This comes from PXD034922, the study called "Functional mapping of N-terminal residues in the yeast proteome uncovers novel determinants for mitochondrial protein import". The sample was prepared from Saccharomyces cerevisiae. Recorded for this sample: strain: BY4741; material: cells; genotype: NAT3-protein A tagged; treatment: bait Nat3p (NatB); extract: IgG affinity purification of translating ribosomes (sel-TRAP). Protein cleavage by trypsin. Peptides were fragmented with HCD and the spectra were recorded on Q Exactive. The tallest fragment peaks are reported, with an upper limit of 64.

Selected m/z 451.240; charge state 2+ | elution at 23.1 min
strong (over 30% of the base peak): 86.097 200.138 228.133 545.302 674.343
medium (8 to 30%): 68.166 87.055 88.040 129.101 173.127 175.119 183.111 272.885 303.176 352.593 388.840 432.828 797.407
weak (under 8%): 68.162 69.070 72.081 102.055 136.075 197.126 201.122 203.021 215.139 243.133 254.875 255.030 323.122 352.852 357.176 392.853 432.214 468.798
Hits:
1) NLELEQR	very strong
Explained intensity: 60% | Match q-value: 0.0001 | Protein match: Uncharacterized protein YKL023W (YKL023W, P36103) | Location: 188-194 | Protein's organism: Saccharomyces cerevisiae
Annotation: 175.119: y1, 303.176: y2, 432.214: y3, 545.302: y4, 674.343: y5, 228.133: b2, 357.176: b3, 87.055: a1, 200.138: a2, 215.139: int LE-CO, 243.133: int LE, 86.097: Imm-L/I, 102.055: Imm-E